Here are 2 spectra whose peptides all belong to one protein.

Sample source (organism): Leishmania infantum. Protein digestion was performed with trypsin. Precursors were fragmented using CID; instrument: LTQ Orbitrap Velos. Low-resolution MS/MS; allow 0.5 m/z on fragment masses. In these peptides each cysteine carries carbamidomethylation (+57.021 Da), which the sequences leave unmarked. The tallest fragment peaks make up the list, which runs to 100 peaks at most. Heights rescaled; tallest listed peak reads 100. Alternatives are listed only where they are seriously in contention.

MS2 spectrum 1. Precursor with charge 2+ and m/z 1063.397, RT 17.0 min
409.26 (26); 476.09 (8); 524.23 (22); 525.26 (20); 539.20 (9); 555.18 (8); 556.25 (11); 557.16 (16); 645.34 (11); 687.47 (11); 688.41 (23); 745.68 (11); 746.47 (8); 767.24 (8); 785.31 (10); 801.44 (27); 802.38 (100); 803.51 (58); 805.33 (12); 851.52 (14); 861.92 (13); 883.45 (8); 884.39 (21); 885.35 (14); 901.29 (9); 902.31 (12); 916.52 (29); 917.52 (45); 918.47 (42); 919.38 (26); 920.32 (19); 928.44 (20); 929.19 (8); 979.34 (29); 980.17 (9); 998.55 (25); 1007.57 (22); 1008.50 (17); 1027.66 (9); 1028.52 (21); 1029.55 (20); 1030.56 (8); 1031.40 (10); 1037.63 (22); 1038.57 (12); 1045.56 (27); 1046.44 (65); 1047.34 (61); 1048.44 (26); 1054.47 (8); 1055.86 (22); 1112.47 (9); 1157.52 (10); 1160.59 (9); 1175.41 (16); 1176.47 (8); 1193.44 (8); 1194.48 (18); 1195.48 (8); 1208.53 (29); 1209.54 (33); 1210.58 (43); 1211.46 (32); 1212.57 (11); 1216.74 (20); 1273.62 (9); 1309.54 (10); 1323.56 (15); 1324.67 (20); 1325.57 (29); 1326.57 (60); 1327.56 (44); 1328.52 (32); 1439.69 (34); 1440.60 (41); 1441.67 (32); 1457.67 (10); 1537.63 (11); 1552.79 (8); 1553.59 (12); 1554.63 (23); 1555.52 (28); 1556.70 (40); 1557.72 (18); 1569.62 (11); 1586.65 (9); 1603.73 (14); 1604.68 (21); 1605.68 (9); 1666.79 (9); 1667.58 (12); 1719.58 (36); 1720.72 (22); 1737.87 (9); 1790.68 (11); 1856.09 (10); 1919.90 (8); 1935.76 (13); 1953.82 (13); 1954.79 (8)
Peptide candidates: {"GGGTGNEDDDYEDGGYDAYR": "confident, 99%"}
Peaks accounted for: 409.26 y3, 524.23 y4, 556.25 b7-17, 687.47 y5, 688.41 b8, 785.31 b9-18, 801.44 y7, 916.52 y8, 1028.52 y9-17, 1045.56 y9, 1054.47 p-18(2+), 1193.44 b12-17, 1208.53 y10, 1210.58 b12, 1211.46 b12 M+1, 1323.56 y11, 1325.57 b13, 1439.69 b15, 1553.59 y13

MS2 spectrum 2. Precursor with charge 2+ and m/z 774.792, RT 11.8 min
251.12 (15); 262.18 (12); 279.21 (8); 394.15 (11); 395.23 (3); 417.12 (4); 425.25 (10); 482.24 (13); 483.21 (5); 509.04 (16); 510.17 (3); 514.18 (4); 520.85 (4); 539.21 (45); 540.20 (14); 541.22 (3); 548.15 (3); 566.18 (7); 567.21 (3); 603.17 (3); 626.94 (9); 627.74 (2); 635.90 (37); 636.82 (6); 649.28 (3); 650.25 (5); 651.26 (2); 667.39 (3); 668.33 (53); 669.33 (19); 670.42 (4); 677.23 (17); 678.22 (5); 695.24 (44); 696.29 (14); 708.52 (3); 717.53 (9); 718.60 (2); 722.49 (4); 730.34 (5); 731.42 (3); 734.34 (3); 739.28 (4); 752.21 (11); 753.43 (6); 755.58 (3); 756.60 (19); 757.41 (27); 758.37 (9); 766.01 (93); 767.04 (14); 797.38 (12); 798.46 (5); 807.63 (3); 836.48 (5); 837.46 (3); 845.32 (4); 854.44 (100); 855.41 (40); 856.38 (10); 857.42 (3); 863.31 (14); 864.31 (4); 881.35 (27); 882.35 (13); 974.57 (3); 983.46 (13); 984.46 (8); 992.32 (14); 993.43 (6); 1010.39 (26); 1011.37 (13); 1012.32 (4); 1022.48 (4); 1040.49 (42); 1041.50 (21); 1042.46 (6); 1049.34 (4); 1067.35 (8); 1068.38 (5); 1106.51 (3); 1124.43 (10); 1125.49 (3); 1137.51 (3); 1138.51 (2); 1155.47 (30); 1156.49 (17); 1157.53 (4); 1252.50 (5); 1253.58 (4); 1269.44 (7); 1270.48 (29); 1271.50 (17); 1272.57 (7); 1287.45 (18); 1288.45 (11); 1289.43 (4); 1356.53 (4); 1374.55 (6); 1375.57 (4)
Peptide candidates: {"DYDDGEGEEGGYSR": "confident, 99%"}
Peaks accounted for: 251.12 a2, 262.18 y2, 279.21 b2, 394.15 b3, 395.23 b3 M+1, 425.25 y3, 482.24 y4, 483.21 y4 M+1, 509.04 b4, 510.17 b4 M+1, 520.85 y10(2+), 539.21 y5, 540.20 y5 M+1, 548.15 b5-18, 566.18 b5, 567.21 b5 M+1, 626.94 y12-18(2+), 635.90 y12(2+), 650.25 y6-18, 668.33 y6, 669.33 y6 M+1, 677.23 b6-18, 695.24 b6, 696.29 b6 M+1, 717.53 y13(2+), 734.34 b7-18, 752.21 b7, 766.01 p-18(2+), 797.38 y7, 798.46 y7 M+1, 836.48 y8-18, 854.44 y8, 855.41 y8 M+1, 863.31 b8-18, 864.31 b8-18 M+1, 881.35 b8, 882.35 b8 M+1, 983.46 y9, 984.46 y9 M+1, 992.32 b9-18, 993.43 b9-18 M+1, 1010.39 b9, 1011.37 b9 M+1, 1022.48 y10-18, 1040.49 y10, 1041.50 y10 M+1, 1049.34 b10-18, 1067.35 b10, 1068.38 b10 M+1, 1124.43 b11, 1125.49 b11 M+1, 1137.51 y11-18, 1155.47 y11, 1156.49 y11 M+1, 1252.50 y12-18, 1253.58 y12-18 M+1, 1269.44 b12-18, 1270.48 y12, 1271.50 y12 M+1, 1287.45 b12, 1288.45 b12 M+1, 1356.53 b13-18, 1374.55 b13, 1375.57 b13 M+1

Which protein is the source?
Probable eukaryotic initiation factor 4A (LINJ_35_3150, A4IBK1).

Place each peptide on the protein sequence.
DYDDGEGEEGGYSR (238-251), GGGTGNEDDDYEDGGYDAYR (292-311).

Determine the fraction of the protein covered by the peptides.
Of the 924 residues in the protein, the peptides cover 34, or 4%.